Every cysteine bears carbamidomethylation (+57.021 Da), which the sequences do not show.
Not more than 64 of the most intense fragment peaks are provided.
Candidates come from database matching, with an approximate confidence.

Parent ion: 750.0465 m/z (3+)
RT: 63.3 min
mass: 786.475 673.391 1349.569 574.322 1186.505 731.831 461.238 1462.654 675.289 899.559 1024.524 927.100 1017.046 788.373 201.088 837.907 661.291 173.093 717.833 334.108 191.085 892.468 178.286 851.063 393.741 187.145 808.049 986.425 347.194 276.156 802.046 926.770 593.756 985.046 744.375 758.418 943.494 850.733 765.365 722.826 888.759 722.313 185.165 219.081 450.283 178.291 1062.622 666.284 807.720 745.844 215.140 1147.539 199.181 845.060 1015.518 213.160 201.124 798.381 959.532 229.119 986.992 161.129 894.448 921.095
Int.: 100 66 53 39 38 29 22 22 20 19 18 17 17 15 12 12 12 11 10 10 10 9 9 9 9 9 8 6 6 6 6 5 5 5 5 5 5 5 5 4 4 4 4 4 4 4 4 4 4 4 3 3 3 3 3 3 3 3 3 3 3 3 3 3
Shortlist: unassigned
Measured neutral mass: 2247.118 Da

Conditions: Organism(s): Escherichia coli. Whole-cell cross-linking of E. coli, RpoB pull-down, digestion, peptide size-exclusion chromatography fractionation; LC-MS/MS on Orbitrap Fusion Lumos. The proteins were cleaved with trypsin. How were the spectra acquired? On Orbitrap Fusion Lumos, using HCD.